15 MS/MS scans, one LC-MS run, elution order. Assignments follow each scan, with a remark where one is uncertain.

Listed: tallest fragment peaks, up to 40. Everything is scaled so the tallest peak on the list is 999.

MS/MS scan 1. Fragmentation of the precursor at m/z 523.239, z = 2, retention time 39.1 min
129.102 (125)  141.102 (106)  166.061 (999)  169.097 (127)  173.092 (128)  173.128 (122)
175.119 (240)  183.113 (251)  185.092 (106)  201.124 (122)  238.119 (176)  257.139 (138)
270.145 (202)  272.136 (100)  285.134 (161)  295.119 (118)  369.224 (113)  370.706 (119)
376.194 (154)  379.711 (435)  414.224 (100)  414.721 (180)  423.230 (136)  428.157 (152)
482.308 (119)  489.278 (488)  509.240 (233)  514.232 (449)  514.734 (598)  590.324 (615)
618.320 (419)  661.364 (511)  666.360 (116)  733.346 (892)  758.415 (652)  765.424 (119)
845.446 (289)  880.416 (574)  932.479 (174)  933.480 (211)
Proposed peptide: [Formyl]-HFDETVNR (90%)
Calculated monoisotopic mass: 1044.4625 Da
Order not fixed by the main ion series: T5-N7
Labelled peaks: {"166.061": "b(1)+", "173.128": "TV-CO internal", "175.119": "y(1)+", "183.113": "TV-H2O internal", "201.124": "TV internal", "272.136": "y(2)-NH3+", "285.134": "a(2)+", "295.119": "b(2)-H2O+", "428.157": "b(3)+", "489.278": "y(4)+", "514.232": "precursor-H2O++", "618.320": "y(5)+", "733.346": "y(6)+", "880.416": "y(7)+"}

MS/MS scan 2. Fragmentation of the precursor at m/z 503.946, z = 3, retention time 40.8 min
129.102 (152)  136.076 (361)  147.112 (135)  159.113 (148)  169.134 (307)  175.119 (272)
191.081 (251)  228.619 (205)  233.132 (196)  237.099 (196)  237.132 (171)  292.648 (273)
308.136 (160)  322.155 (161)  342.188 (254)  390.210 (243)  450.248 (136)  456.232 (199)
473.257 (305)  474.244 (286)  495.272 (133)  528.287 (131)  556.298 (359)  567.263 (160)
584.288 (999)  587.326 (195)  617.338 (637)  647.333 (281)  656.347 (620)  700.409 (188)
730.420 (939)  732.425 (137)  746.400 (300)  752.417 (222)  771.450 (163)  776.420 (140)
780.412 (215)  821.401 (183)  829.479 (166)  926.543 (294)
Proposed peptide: RGQNQPVLNITNR (99%)
Calculated monoisotopic mass: 1508.8172 Da
Order not fixed by the main ion series: R1-Q3, P6-V7, N9-I10, T11-N12
Labelled peaks: {"175.119": "y(1)+", "228.619": "b(4)++", "292.648": "b(5)++", "342.188": "b(3)+", "390.210": "y(3)+", "456.232": "b(4)+", "495.272": "b(9)-H2O++", "556.298": "a(5)+", "567.263": "b(5)-NH3+", "584.288": "b(5)+", "617.338": "y(5)+", "730.420": "y(6)+", "752.417": "a(7)+", "780.412": "b(7)+", "926.543": "y(8)+"}

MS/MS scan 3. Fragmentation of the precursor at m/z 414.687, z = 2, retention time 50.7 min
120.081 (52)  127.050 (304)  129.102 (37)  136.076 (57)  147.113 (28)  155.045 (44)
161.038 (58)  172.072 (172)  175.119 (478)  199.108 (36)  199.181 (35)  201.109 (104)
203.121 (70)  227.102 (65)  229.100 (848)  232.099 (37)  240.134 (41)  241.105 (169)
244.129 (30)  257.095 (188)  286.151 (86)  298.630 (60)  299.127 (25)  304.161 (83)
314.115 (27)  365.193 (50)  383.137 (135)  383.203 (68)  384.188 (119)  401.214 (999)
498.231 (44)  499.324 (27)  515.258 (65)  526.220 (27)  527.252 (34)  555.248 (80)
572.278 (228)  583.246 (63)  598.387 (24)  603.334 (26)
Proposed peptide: C[Pyro-carbamidomethyl]LGNPER (75%)
Labelled peaks: {"172.072": "GN internal", "175.119": "y(1)+", "199.108": "PE-CO internal", "227.102": "PE internal", "229.100": "a(2)+", "257.095": "b(2)+", "286.151": "y(2)-H2O+", "304.161": "y(2)+", "314.115": "b(3)+", "383.203": "y(3)-H2O+", "384.188": "y(3)-NH3+", "401.214": "y(3)+", "498.231": "y(4)-NH3+", "515.258": "y(4)+", "555.248": "y(5)-NH3+", "572.278": "y(5)+"}

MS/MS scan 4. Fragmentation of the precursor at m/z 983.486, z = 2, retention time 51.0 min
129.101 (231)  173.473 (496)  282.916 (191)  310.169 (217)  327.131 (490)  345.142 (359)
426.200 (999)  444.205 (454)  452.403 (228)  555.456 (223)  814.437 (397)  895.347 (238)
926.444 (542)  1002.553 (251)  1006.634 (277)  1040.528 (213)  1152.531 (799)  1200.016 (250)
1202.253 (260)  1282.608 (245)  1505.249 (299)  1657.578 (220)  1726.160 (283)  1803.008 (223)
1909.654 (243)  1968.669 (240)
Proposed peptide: [Formyl]-TQSVLKEPEPTDTTTYK (40%)
Labelled peaks: {"129.101": "y(1)-H2O+", "327.131": "b(3)-H2O+", "345.142": "b(3)+", "426.200": "b(4)-H2O+", "444.205": "b(4)+", "814.437": "b(7)+", "926.444": "y(8)+", "1040.528": "b(9)+", "1152.531": "y(10)+"}

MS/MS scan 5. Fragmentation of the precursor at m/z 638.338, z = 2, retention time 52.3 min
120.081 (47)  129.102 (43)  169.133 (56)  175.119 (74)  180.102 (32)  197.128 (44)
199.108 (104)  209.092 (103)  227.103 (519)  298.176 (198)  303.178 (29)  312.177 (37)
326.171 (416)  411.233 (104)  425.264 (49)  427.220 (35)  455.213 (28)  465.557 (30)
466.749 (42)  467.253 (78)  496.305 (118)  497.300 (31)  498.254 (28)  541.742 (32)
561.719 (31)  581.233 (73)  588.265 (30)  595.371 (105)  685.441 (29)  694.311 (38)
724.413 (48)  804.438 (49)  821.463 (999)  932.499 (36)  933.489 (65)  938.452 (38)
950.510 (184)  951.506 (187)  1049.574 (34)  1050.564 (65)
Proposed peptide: [Formyl]-TPVEPEVAIHR (90%)
Calculated monoisotopic mass: 1274.6619 Da
Order not fixed by the main ion series: T1-P2
Labelled peaks: {"169.133": "PV-CO internal", "175.119": "y(1)+", "197.128": "PV internal", "199.108": "a(2)+", "209.092": "b(2)-H2O+", "227.103": "b(2)+", "298.176": "a(3)+", "312.177": "y(2)+", "326.171": "b(3)+", "411.233": "y(7)++", "425.264": "y(3)+", "427.220": "a(4)+", "455.213": "b(4)+", "466.749": "y(8)-H2O++", "496.305": "y(4)+", "595.371": "y(5)+", "724.413": "y(6)+", "804.438": "y(7)-NH3+", "821.463": "y(7)+", "932.499": "y(8)-H2O+", "933.489": "y(8)-NH3+", "950.510": "y(8)+", "951.506": "y(8)+ 13C", "1049.574": "y(9)+"}

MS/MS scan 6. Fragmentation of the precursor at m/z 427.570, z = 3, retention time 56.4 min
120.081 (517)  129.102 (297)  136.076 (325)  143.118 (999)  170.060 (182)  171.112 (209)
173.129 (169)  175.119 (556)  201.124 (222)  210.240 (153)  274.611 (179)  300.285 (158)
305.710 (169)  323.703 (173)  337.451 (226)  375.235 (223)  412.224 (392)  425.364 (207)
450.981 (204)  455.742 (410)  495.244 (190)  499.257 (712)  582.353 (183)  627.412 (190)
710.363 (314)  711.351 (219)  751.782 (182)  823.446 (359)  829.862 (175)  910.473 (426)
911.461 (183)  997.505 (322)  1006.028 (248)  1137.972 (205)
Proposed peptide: GLLSSLD[Dehydrated]HTSIR (70%); alternatively GLLSSLDHT[Dehydrated]SIR (20%)
Labelled peaks under the best match: {"143.118": "a(2)+", "171.112": "b(2)+", "173.129": "LS-CO internal", "175.119": "y(1)+", "201.124": "LS internal", "375.235": "y(3)+", "412.224": "y(7)++", "455.742": "y(8)++", "499.257": "y(9)++", "710.363": "y(6)+", "823.446": "y(7)+", "910.473": "y(8)+", "997.505": "y(9)+"}

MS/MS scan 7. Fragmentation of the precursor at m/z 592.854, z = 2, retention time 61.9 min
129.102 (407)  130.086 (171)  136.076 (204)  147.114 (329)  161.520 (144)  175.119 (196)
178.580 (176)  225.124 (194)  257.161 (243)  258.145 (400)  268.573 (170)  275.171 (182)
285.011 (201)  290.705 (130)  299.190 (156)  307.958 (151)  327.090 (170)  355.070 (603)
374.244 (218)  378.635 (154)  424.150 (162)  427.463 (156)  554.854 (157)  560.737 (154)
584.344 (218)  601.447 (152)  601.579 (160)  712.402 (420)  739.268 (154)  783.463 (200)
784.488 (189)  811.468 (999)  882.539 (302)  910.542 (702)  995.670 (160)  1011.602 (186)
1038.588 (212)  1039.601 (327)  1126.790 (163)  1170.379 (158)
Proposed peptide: [Formyl]-IRELTAVVQK (30%)
Labelled peaks: {"129.102": "y(1)-H2O+", "130.086": "y(1)-NH3+", "147.114": "y(1)+", "257.161": "y(2)-H2O+", "258.145": "y(2)-NH3+", "275.171": "y(2)+", "374.244": "y(3)+", "584.344": "precursor-NH3++", "712.402": "b(6)+", "811.468": "b(7)+", "882.539": "a(8)+", "910.542": "b(8)+", "1038.588": "b(9)+"}

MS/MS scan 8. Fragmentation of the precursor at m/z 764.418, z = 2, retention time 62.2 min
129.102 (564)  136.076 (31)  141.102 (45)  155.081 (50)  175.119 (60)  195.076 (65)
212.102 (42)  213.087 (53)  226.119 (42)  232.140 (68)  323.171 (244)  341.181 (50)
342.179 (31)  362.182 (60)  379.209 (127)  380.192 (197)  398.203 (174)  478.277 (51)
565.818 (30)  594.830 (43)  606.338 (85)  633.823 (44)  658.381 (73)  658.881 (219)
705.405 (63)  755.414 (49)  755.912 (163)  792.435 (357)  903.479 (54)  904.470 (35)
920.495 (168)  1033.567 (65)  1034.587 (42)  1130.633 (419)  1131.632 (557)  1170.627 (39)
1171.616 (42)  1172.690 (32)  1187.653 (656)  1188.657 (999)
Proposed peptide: [Formyl]-PSKGPLQSVQVFGR (85%)
Calculated monoisotopic mass: 1526.8205 Da
Order not fixed by the main ion series: P1-S2, P5-L6
Labelled peaks: {"155.081": "GP internal", "175.119": "y(1)+", "195.076": "b(2)-H2O+", "213.087": "b(2)+", "232.140": "y(2)+", "323.171": "b(3)-H2O+", "341.181": "b(3)+", "362.182": "y(3)-NH3+", "379.209": "y(3)+", "380.192": "b(4)-H2O+", "398.203": "b(4)+", "478.277": "y(4)+", "565.818": "y(10)++", "606.338": "y(5)+", "658.381": "y(12)++", "705.405": "y(6)+", "755.414": "precursor-H2O++", "755.912": "precursor-NH3++", "792.435": "y(7)+", "920.495": "y(8)+", "1130.633": "y(10)+", "1131.632": "y(10)+ 13C", "1170.627": "y(11)-NH3+", "1187.653": "y(11)+"}

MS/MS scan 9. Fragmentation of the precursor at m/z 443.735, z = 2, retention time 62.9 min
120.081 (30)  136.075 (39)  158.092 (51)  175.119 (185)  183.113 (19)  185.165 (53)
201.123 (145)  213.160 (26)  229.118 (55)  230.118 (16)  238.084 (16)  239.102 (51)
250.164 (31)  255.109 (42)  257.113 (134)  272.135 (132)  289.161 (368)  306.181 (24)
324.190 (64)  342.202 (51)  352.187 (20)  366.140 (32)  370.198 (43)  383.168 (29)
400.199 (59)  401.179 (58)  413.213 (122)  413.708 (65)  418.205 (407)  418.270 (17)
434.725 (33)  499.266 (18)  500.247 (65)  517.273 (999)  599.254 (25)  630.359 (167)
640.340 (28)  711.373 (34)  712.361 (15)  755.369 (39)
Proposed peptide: [Formyl]-IDIVENR (85%)
Calculated monoisotopic mass: 885.4556 Da
Order not fixed by the main ion series: I1-D2
Labelled peaks: {"158.092": "y(1)-NH3+", "175.119": "y(1)+", "185.165": "IV-CO internal", "213.160": "IV internal", "229.118": "a(2)+", "239.102": "b(2)-H2O+", "257.113": "b(2)+", "272.135": "y(2)-NH3+", "289.161": "y(2)+", "342.202": "a(3)+", "352.187": "b(3)-H2O+", "370.198": "b(3)+", "401.179": "y(3)-NH3+", "418.205": "y(3)+", "499.266": "y(4)-H2O+", "500.247": "y(4)-NH3+", "517.273": "y(4)+", "630.359": "y(5)+"}

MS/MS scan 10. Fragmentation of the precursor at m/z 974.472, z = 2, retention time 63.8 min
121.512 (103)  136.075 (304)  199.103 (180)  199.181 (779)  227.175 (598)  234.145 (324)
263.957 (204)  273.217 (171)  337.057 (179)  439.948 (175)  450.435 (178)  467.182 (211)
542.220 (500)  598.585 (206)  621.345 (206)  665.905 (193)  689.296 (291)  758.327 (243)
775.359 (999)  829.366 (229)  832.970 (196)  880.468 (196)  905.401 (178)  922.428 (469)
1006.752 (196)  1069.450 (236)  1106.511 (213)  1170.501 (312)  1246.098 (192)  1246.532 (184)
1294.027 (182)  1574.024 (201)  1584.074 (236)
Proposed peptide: LIYSTSLTM[Oxidation]FPTNNN[Deamidated]SK (50%); alternatively LIYSTSLTM[Oxidation]FPTN[Deamidated]NNSK (20%); alternatively LIYSTSLTM[Oxidation]FPTNN[Deamidated]NSK (20%)
Labelled peaks under the best match: {"136.075": "Imm-Y", "199.181": "a(2)+", "227.175": "b(2)+", "234.145": "y(2)+", "542.220": "PTNNN[Deamidated] internal", "758.327": "y(7)-NH3+", "775.359": "y(7)+", "905.401": "y(8)-NH3+", "922.428": "y(8)+", "1069.450": "y(9)+", "1106.511": "y(10)-CH4SO+", "1170.501": "y(10)+"}

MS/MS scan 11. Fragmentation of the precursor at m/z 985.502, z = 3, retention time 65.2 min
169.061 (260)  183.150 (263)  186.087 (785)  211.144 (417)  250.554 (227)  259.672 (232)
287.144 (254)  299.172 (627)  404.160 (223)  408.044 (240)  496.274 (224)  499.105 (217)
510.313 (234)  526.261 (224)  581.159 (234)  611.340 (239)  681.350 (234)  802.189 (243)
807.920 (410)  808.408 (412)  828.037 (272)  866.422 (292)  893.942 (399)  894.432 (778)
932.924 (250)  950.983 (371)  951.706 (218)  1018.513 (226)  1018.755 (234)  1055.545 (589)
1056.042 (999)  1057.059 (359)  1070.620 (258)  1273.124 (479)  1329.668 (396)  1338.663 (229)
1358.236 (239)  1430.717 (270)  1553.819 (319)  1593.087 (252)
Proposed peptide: GQILTM[Oxidation]ANPIIGNGGAPDTTARDELGLN[Deamidated]K (45%); alternatively GQILTM[Oxidation]ANPIIGN[Deamidated]GGAPDTTARDELGLNK (5%)
Labelled peaks under the best match: {"169.061": "b(2)-NH3+", "186.087": "b(2)+", "299.172": "b(3)+", "496.274": "b(5)-NH3+", "808.408": "y(16)++", "893.942": "y(18)++", "1055.545": "b(10)+", "1338.663": "b(27)-NH3++", "1430.717": "y(13)+"}

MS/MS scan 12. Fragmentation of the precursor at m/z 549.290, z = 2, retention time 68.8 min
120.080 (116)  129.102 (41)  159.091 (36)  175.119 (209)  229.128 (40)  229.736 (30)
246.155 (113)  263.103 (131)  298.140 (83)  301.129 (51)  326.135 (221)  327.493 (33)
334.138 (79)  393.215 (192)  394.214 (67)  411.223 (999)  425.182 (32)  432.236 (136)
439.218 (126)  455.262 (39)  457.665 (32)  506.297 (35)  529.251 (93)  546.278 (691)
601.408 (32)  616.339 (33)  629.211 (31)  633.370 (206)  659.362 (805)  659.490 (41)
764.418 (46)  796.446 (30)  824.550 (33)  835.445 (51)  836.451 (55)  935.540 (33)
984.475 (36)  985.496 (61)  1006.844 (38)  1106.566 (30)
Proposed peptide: LD[Dehydrated]DLINWAR (45%); alternatively LDD[Dehydrated]LINWAR (45%)
Labelled peaks under the best match: {"159.091": "Imm-W", "175.119": "y(1)+", "229.128": "y(2)-NH3+", "246.155": "y(2)+", "298.140": "a(3)+", "301.129": "NW internal", "326.135": "b(3)+", "411.223": "a(4)+", "432.236": "y(3)+", "439.218": "b(4)+", "529.251": "y(4)-NH3+", "546.278": "y(4)+", "659.362": "y(5)+"}

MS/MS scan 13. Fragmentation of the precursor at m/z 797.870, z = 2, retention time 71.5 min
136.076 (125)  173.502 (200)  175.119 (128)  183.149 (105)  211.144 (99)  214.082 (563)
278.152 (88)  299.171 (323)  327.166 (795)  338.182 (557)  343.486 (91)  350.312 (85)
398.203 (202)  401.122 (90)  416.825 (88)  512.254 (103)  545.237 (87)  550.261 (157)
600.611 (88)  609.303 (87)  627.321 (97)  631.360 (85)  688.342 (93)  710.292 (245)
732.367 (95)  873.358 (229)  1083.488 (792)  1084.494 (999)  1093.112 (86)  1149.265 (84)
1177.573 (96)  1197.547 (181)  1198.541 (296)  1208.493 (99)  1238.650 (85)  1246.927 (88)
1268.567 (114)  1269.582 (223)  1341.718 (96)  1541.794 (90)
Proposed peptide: [Formyl]-NALANPLYC[Carbamidomethyl]PDYR (90%)
Calculated monoisotopic mass: 1593.7246 Da
Order not fixed by the main ion series: N1-A2, P10-D11
Labelled peaks: {"136.076": "Imm-Y", "175.119": "y(1)+", "183.149": "PL-CO internal", "211.144": "PL internal", "214.082": "b(2)+", "299.171": "a(3)+", "327.166": "b(3)+", "338.182": "y(2)+", "398.203": "b(4)+", "512.254": "b(5)+", "550.261": "y(4)+", "609.303": "b(6)+", "710.292": "y(5)+", "873.358": "y(6)+", "1083.488": "y(8)+", "1084.494": "y(8)+ 13C", "1197.547": "y(9)+", "1268.567": "y(10)+"}

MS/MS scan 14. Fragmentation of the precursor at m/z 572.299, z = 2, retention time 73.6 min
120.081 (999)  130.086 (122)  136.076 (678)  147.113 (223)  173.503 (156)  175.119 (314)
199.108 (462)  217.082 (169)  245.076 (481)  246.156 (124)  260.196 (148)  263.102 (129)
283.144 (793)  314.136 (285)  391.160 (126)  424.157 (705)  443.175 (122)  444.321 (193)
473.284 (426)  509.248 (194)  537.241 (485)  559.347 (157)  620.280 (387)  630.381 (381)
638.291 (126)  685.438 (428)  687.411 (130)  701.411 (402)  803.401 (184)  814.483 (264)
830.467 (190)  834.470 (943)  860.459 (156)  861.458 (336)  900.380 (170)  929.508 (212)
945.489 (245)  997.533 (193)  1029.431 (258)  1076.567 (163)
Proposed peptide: [Formyl]-AVDEAADALLK (85%)
Calculated monoisotopic mass: 1142.5819 Da
Order not fixed by the main ion series: A1-V2, A8-L9
Labelled peaks: {"130.086": "y(1)-NH3+", "147.113": "y(1)+", "199.108": "b(2)+", "260.196": "y(2)+", "314.136": "b(3)+", "443.175": "b(4)+", "444.321": "y(4)+", "559.347": "y(5)+", "630.381": "y(6)+", "701.411": "y(7)+", "830.467": "y(8)+", "945.489": "y(9)+"}

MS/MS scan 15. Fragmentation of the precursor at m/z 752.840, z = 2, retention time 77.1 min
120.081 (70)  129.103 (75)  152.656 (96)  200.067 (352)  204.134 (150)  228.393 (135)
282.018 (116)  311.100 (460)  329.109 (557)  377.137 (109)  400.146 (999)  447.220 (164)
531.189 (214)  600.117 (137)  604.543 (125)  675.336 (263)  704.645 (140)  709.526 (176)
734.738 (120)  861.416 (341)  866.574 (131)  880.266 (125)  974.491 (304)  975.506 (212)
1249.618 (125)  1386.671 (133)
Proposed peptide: [Formyl]-DGQAMLWDLNEGK (85%)
Calculated monoisotopic mass: 1503.6664 Da
Order not fixed by the main ion series: D1-Q3, D8-L9, N10-E11, G12-K13
Labelled peaks: {"129.103": "y(1)-H2O+", "204.134": "y(2)+", "311.100": "b(3)-H2O+", "329.109": "b(3)+", "400.146": "b(4)+", "447.220": "y(4)+", "531.189": "b(5)+", "675.336": "y(6)+", "861.416": "y(7)+", "974.491": "y(8)+"}

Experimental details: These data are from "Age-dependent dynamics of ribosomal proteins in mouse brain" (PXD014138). The sample was sourced from Mus musculus. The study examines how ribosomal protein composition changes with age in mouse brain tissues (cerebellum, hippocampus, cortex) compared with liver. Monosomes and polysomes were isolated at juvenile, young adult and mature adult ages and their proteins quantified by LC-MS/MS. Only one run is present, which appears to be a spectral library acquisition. Sample details: strain: CD-1 IGS. Enzyme: trypsin. Tandem mass spectra were obtained on Orbitrap Fusion.